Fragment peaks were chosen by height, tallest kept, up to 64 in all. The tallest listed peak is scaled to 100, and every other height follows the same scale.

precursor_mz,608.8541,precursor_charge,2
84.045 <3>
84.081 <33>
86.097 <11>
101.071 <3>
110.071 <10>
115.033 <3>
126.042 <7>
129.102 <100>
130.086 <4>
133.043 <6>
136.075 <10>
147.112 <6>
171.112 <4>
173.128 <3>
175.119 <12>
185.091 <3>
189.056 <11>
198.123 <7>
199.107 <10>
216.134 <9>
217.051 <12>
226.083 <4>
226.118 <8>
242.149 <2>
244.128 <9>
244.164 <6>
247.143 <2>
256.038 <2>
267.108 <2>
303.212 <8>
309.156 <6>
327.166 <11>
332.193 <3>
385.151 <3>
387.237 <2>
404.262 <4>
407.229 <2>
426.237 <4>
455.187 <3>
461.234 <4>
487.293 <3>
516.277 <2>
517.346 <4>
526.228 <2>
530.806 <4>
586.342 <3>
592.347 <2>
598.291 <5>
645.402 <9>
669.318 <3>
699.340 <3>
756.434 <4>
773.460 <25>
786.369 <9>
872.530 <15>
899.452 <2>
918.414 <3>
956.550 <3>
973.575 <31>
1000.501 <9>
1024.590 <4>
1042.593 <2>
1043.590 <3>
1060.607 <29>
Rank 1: [Carbamidomethyl]-VSTVQQLTKR (85%)
Chemical formula: C51H93N17O17
Calculated monoisotopic mass: 1215.6935 Da
Mass error: +0.1 ppm
Intensity explained: 66%
Bonds covered: 9 of 9
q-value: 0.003
Neutral mass: 1215.694 Da
Peak annotations:
| m/z | ion |
|---|---|
| 84.05 | Imm-Q-NH3 |
| 84.08 | Imm-K-NH3 |
| 86.10 | Imm-L/I |
| 101.07 | Imm-Q |
| 129.10 | a1 |
| 175.12 | y1 |
| 216.13 | a2 |
| 226.12 | b2-H2O |
| 242.15 | int QL |
| 244.13 | b2 |
| 303.21 | y2 |
| 327.17 | b3-H2O |
| 387.24 | y6²⁺ |
| 404.26 | y3 |
| 426.24 | b4-H2O |
| 487.29 | y8²⁺ |
| 517.35 | y4 |
| 530.81 | y9²⁺ |
| 645.40 | y5 |
| 756.43 | y6-NH3 |
| 773.46 | y6 |
| 872.53 | y7 |
| 956.55 | y8-NH3 |
| 973.58 | y8 |
| 1042.59 | b9 |
| 1043.59 | y9-NH3 |
| 1060.61 | y9 |

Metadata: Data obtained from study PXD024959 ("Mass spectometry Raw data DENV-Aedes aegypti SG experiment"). The study covers Aedes aegypti and Dengue virus. The proteins were cleaved with trypsin.